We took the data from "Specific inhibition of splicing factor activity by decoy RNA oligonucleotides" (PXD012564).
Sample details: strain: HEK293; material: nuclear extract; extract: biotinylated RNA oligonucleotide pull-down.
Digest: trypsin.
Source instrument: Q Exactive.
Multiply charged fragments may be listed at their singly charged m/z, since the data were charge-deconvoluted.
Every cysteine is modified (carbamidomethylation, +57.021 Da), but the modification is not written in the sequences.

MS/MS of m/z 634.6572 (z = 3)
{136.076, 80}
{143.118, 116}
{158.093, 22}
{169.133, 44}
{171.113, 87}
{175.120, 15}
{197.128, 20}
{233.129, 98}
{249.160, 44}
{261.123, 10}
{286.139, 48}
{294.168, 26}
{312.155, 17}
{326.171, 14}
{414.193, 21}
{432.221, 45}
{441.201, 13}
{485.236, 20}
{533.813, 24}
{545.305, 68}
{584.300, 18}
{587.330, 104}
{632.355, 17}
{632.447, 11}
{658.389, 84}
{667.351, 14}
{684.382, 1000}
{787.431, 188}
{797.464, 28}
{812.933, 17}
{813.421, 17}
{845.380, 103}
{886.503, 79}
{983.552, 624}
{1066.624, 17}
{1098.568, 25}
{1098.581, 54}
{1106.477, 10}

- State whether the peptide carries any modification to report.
  Nope.

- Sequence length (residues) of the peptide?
  Peptide length = 17 residues.

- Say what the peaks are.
  175.120 [y1 +R], 587.330 [y5], 294.168 [y5^2], 684.382 [y6 +P], 797.464 [y7 +L], 171.113 [b2 +VA], 485.236 [b5 +EGQ], 584.300 [b6 +V], 845.380 [b8 +TC], 158.093 [y1-NH3], 143.118 [a2], 233.129 [int(PY-CO)], 261.123 [int(PY)], 136.076 [imm. Y]

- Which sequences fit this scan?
  VAEGQVTCPYLPPFPAR (prob. 99%)

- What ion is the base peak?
  mz=684.382; ion=y6; description=the last 6 residues (PPFPAR), charge 1+